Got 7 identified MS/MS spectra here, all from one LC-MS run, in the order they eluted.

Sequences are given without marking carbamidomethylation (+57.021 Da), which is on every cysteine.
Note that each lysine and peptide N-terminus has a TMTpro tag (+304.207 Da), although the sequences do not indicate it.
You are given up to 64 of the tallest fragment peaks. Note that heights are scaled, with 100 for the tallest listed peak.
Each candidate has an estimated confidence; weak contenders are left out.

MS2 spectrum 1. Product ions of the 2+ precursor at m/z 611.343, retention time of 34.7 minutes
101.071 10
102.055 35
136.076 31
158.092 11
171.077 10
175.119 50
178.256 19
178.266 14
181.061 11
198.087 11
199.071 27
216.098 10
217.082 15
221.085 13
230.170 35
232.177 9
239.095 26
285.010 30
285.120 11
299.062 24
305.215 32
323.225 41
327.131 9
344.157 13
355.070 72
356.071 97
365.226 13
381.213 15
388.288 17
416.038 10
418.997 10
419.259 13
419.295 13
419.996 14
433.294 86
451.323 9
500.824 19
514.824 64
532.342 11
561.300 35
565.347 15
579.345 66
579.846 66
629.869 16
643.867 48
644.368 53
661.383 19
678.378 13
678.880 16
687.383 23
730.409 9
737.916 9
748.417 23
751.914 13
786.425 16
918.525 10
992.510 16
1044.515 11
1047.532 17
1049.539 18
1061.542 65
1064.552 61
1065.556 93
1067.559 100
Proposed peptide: NLESLGER
Probability correct: 0.90
Theoretical neutral mass: 1220.6686 Da
Order not shown by the fragments: L5-G6
Assignments:
101.071 10 unknown
102.055 35 immonium E
136.076 31 unknown
158.092 11 y1-NH3+
171.077 10 unknown
175.119 50 y1+
178.256 19 unknown
178.266 14 unknown
181.061 11 unknown
198.087 11 unknown
199.071 27 unknown
216.098 10 unknown
217.082 15 unknown
221.085 13 unknown
230.170 35 unknown
232.177 9 unknown
239.095 26 unknown
285.010 30 unknown
285.120 11 unknown
299.062 24 unknown
305.215 32 whole tag
323.225 41 unknown
327.131 9 unknown
344.157 13 y3-NH3+
355.070 72 unknown
356.071 97 unknown
365.226 13 unknown
381.213 15 unknown
388.288 17 unknown
416.038 10 unknown
418.997 10 unknown
419.259 13 b1+
419.295 13 unknown
419.996 14 unknown
433.294 86 unknown
451.323 9 unknown
500.824 19 unknown
514.824 64 unknown
532.342 11 b2+
561.300 35 y5+
565.347 15 unknown
579.345 66 unknown
579.846 66 unknown
629.869 16 unknown
643.867 48 unknown
644.368 53 unknown
661.383 19 b3+
678.378 13 unknown
678.880 16 unknown
687.383 23 unknown
730.409 9 b4-H2O+
737.916 9 unknown
748.417 23 b4+
751.914 13 unknown
786.425 16 unknown
918.525 10 b6+
992.510 16 unknown
1044.515 11 unknown
1047.532 17 unknown
1049.539 18 unknown
1061.542 65 unknown
1064.552 61 unknown
1065.556 93 unknown
1067.559 100 unknown

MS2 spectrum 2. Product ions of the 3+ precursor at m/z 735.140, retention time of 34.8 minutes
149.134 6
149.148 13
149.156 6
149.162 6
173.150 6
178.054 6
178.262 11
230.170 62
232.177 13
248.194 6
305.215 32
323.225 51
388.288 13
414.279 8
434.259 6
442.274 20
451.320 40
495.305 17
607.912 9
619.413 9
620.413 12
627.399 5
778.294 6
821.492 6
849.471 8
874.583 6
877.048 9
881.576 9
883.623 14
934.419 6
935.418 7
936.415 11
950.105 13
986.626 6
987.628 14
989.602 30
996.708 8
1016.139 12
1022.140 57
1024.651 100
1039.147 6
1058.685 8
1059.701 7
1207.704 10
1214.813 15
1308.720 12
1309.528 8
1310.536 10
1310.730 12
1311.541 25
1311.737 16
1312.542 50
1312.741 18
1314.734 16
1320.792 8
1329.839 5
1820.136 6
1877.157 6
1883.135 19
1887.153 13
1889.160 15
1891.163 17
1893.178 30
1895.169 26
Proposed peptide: HKDAFLKK
Probability correct: 0.99
Theoretical neutral mass: 2202.3995 Da
From protein: Dihydrolipoyllysine-residue succinyltransferase component of 2-oxoglutarate dehydrogenase complex, mitochondrial (Dlst, Q9D2G2)
Residues: 267-274
Order not shown by the fragments: A4-F5
Assignments:
149.134 6 unknown
149.148 13 unknown
149.156 6 unknown
149.162 6 unknown
173.150 6 unknown
178.054 6 unknown
178.262 11 unknown
230.170 62 unknown
232.177 13 unknown
248.194 6 unknown
305.215 32 whole tag
323.225 51 unknown
388.288 13 unknown
414.279 8 a1+
434.259 6 unknown
442.274 20 b1+
451.320 40 y1+
495.305 17 b3++
607.912 9 y5++
619.413 9 unknown
620.413 12 unknown
627.399 5 unknown
778.294 6 unknown
821.492 6 unknown
849.471 8 unknown
874.583 6 b2+
877.048 9 b7++
881.576 9 y7++
883.623 14 y2+
934.419 6 unknown
935.418 7 unknown
936.415 11 unknown
950.105 13 unknown
986.626 6 unknown
987.628 14 unknown
989.602 30 b3+
996.708 8 y3+
1016.139 12 unknown
1022.140 57 unknown
1024.651 100 unknown
1039.147 6 unknown
1058.685 8 unknown
1059.701 7 unknown
1207.704 10 b5+
1214.813 15 y5+
1308.720 12 unknown
1309.528 8 unknown
1310.536 10 unknown
1310.730 12 unknown
1311.541 25 unknown
1311.737 16 unknown
1312.542 50 unknown
1312.741 18 unknown
1314.734 16 unknown
1320.792 8 b6+
1329.839 5 y6+
1820.136 6 unknown
1877.157 6 unknown
1883.135 19 unknown
1887.153 13 unknown
1889.160 15 unknown
1891.163 17 unknown
1893.178 30 unknown
1895.169 26 unknown

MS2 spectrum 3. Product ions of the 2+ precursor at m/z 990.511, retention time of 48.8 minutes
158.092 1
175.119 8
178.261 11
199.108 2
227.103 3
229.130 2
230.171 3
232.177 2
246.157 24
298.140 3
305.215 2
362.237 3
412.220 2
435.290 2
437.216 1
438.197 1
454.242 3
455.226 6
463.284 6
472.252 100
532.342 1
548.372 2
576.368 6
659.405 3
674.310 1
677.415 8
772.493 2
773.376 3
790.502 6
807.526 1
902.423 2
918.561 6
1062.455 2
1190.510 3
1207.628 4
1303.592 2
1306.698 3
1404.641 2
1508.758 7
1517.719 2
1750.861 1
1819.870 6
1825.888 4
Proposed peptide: GTLTLQCEVSDPEAR
Probability correct: 0.99
Theoretical neutral mass: 1978.9954 Da
From protein: Obscurin (Obscn, A2AAJ9)
Residues: 3094-3108
Order not shown by the fragments: S10-D11, P12-E13
Assignments:
158.092 1 y1-NH3+
175.119 8 y1+
178.261 11 unknown
199.108 2 internal PE-CO
227.103 3 internal PE
229.130 2 y2-NH3+
230.171 3 unknown
232.177 2 unknown
246.157 24 y2+
298.140 3 internal PEA
305.215 2 whole tag
362.237 3 b1+
412.220 2 unknown
435.290 2 a2+
437.216 1 unknown
438.197 1 unknown
454.242 3 y4-H2O+
455.226 6 y4-NH3+
463.284 6 b2+
472.252 100 y4+
532.342 1 unknown
548.372 2 a3+
576.368 6 b3+
659.405 3 b4-H2O+
674.310 1 y6+
677.415 8 b4+
772.493 2 b5-H2O+
773.376 3 y7+
790.502 6 b5+
807.526 1 unknown
902.423 2 y8+
918.561 6 b6+
1062.455 2 y9+
1190.510 3 y10+
1207.628 4 b8+
1303.592 2 y11+
1306.698 3 b9+
1404.641 2 y12+
1508.758 7 b11+
1517.719 2 y13+
1750.861 1 unknown
1819.870 6 unknown
1825.888 4 unknown

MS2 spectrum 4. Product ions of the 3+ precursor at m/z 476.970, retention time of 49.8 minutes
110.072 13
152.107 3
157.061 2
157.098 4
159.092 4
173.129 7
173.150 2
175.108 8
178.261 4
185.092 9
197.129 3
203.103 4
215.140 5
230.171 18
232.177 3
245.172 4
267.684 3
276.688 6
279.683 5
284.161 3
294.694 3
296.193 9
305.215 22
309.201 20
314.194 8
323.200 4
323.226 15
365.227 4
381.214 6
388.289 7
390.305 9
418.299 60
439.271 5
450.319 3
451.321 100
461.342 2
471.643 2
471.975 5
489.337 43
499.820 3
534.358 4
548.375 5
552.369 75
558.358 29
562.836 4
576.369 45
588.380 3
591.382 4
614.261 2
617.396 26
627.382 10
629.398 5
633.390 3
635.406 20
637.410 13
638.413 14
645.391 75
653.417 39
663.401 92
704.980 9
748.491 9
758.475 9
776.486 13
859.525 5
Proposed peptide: LASSLTTK
Probability correct: 0.99
Theoretical neutral mass: 1427.8845 Da
From protein: Cytochrome b-c1 complex subunit 2, mitochondrial (Uqcrc2, Q9DB77)
Residues: 85-92
Order not shown by the fragments: none
Assignments:
110.072 13 unknown
152.107 3 unknown
157.061 2 unknown
157.098 4 unknown
159.092 4 unknown
173.129 7 unknown
173.150 2 unknown
175.108 8 internal TT-CO
178.261 4 unknown
185.092 9 internal TT-H2O
197.129 3 internal LT-H2O
203.103 4 internal TT
215.140 5 internal LT
230.171 18 unknown
232.177 3 unknown
245.172 4 unknown
267.684 3 y2-H2O++
276.688 6 y2++
279.683 5 unknown
284.161 3 unknown
294.694 3 unknown
296.193 9 unknown
305.215 22 whole tag
309.201 20 unknown
314.194 8 y6+++
323.200 4 unknown
323.226 15 unknown
365.227 4 unknown
381.214 6 unknown
388.289 7 unknown
390.305 9 a1+
418.299 60 b1+
439.271 5 unknown
450.319 3 unknown
451.321 100 y1+
461.342 2 a2+
471.643 2 unknown
471.975 5 unknown
489.337 43 b2+
499.820 3 unknown
534.358 4 y2-H2O+
548.375 5 a3+
552.369 75 y2+
558.358 29 b3-H2O+
562.836 4 unknown
576.369 45 b3+
588.380 3 unknown
591.382 4 unknown
614.261 2 unknown
617.396 26 unknown
627.382 10 unknown
629.398 5 unknown
633.390 3 unknown
635.406 20 y3-H2O+
637.410 13 unknown
638.413 14 unknown
645.391 75 b4-H2O+
653.417 39 y3+
663.401 92 b4+
704.980 9 unknown
748.491 9 y4-H2O+
758.475 9 b5-H2O+
776.486 13 b5+
859.525 5 b6-H2O+

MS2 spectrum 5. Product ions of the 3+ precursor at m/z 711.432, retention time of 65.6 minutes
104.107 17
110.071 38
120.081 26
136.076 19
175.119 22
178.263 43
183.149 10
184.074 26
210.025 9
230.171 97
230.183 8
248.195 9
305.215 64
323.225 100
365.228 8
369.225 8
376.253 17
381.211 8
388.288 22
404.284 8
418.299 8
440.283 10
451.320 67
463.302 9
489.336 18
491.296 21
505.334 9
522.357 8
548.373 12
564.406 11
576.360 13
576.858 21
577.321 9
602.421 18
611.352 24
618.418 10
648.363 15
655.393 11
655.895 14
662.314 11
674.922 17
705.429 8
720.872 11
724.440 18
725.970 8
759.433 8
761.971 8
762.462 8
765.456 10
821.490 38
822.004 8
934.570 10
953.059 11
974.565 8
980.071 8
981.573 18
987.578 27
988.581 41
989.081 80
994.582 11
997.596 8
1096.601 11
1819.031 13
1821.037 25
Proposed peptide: WLKDGTVLCK
Probability correct: 0.99
Theoretical neutral mass: 2131.2645 Da
From protein: Transgelin-2 (Tagln2, Q9WVA4)
Residues: 55-64
Order not shown by the fragments: L2-K3, G5-T6
Assignments:
104.107 17 unknown
110.071 38 unknown
120.081 26 unknown
136.076 19 unknown
175.119 22 unknown
178.263 43 unknown
183.149 10 unknown
184.074 26 unknown
210.025 9 unknown
230.171 97 unknown
230.183 8 unknown
248.195 9 unknown
305.215 64 whole tag
323.225 100 unknown
365.228 8 unknown
369.225 8 unknown
376.253 17 unknown
381.211 8 unknown
388.288 22 unknown
404.284 8 unknown
418.299 8 unknown
440.283 10 unknown
451.320 67 y1+
463.302 9 a1+
489.336 18 unknown
491.296 21 b1+
505.334 9 unknown
522.357 8 unknown
548.373 12 unknown
564.406 11 unknown
576.360 13 b4++
576.858 21 unknown
577.321 9 unknown
602.421 18 unknown
611.352 24 y2+
618.418 10 unknown
648.363 15 unknown
655.393 11 b6++
655.895 14 b6++ iso1
662.314 11 unknown
674.922 17 unknown
705.429 8 prec-H2O+++
720.872 11 unknown
724.440 18 y3+
725.970 8 unknown
759.433 8 unknown
761.971 8 unknown
762.462 8 unknown
765.456 10 unknown
821.490 38 y9++
822.004 8 unknown
934.570 10 unknown
953.059 11 unknown
974.565 8 unknown
980.071 8 unknown
981.573 18 y6+
987.578 27 unknown
988.581 41 unknown
989.081 80 unknown
994.582 11 unknown
997.596 8 unknown
1096.601 11 y7+
1819.031 13 unknown
1821.037 25 unknown

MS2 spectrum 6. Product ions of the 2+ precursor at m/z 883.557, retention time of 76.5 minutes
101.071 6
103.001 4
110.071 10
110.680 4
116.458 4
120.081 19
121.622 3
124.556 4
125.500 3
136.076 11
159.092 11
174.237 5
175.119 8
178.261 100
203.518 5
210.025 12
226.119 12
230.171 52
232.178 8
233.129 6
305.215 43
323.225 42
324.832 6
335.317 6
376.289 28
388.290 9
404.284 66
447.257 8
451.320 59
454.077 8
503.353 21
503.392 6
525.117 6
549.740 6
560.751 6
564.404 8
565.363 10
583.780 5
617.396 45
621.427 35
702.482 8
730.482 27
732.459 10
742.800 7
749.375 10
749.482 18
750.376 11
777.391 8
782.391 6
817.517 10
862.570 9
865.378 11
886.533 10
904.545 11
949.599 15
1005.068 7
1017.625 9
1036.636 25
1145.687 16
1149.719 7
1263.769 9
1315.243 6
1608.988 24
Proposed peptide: VVNISSLQGLK
Probability correct: 0.99
Theoretical neutral mass: 1765.0959 Da
From protein: Carbonyl reductase [NADPH] 3 (Cbr3, Q8K354)
Residues: 135-145
Order not shown by the fragments: none
Assignments:
101.071 6 immonium Q
103.001 4 unknown
110.071 10 unknown
110.680 4 unknown
116.458 4 unknown
120.081 19 unknown
121.622 3 unknown
124.556 4 unknown
125.500 3 unknown
136.076 11 unknown
159.092 11 unknown
174.237 5 unknown
175.119 8 unknown
178.261 100 unknown
203.518 5 unknown
210.025 12 unknown
226.119 12 unknown
230.171 52 unknown
232.178 8 unknown
233.129 6 unknown
305.215 43 whole tag
323.225 42 unknown
324.832 6 unknown
335.317 6 unknown
376.289 28 a1+
388.290 9 unknown
404.284 66 b1+
447.257 8 unknown
451.320 59 y1+
454.077 8 unknown
503.353 21 b2+
503.392 6 unknown
525.117 6 unknown
549.740 6 unknown
560.751 6 unknown
564.404 8 y2+
565.363 10 unknown
583.780 5 unknown
617.396 45 b3+
621.427 35 y3+
702.482 8 a4+
730.482 27 b4+
732.459 10 y4-NH3+
742.800 7 unknown
749.375 10 unknown
749.482 18 y4+
750.376 11 unknown
777.391 8 unknown
782.391 6 unknown
817.517 10 b5+
862.570 9 y5+
865.378 11 unknown
886.533 10 b6-H2O+
904.545 11 b6+
949.599 15 y6+
1005.068 7 unknown
1017.625 9 b7+
1036.636 25 y7+
1145.687 16 b8+
1149.719 7 y8+
1263.769 9 y9+
1315.243 6 unknown
1608.988 24 unknown

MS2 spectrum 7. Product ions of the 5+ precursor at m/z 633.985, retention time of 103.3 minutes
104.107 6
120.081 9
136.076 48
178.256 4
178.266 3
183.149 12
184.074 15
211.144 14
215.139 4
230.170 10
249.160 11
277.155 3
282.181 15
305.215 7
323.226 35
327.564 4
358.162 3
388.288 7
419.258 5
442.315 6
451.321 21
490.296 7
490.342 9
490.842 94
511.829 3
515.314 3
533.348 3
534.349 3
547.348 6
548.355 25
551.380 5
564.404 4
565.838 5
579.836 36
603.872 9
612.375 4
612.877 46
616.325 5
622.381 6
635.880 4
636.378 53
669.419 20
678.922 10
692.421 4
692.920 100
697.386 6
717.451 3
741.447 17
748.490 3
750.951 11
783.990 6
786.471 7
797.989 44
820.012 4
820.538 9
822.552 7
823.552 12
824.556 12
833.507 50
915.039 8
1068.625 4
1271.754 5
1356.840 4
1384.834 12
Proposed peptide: MLRPLNELLPLAYIEDPKK
Probability correct: 0.99
Theoretical neutral mass: 3164.8817 Da
From protein: Murinoglobulin-1 (Mug1, P28665)
Residues: 154-172
Order not shown by the fragments: M1-N6
Assignments:
104.107 6 unknown
120.081 9 unknown
136.076 48 immonium Y
178.256 4 unknown
178.266 3 unknown
183.149 12 internal PL-CO
184.074 15 unknown
211.144 14 internal PL
215.139 4 unknown
230.170 10 unknown
249.160 11 internal YI-CO
277.155 3 internal YI
282.181 15 internal PLA
305.215 7 whole tag
323.226 35 unknown
327.564 4 y3+++
358.162 3 internal IED
388.288 7 unknown
419.258 5 unknown
442.315 6 y2++
451.321 21 y1+
490.296 7 unknown
490.342 9 unknown
490.842 94 y3++
511.829 3 unknown
515.314 3 b6++
533.348 3 unknown
534.349 3 unknown
547.348 6 unknown
548.355 25 y4++
551.380 5 unknown
564.404 4 unknown
565.838 5 unknown
579.836 36 b7++
603.872 9 y5-H2O++
612.375 4 unknown
612.877 46 y5++
616.325 5 unknown
622.381 6 unknown
635.880 4 unknown
636.378 53 b8++
669.419 20 y6++
678.922 10 unknown
692.421 4 unknown
692.920 100 b9++
697.386 6 unknown
717.451 3 unknown
741.447 17 b10++
748.490 3 unknown
750.951 11 y7++
783.990 6 unknown
786.471 7 y8++
797.989 44 b11++
820.012 4 unknown
820.538 9 unknown
822.552 7 unknown
823.552 12 unknown
824.556 12 unknown
833.507 50 b12++
915.039 8 b13++
1068.625 4 unknown
1271.754 5 b8+
1356.840 4 a9+
1384.834 12 b9+

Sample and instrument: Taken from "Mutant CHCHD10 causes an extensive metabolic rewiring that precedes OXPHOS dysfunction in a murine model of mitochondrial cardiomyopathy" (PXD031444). Organism of origin: Mus musculus. Sample details: material: heart. The digest was prepared with trypsin. Run on Orbitrap Fusion Lumos, fragmented with HCD.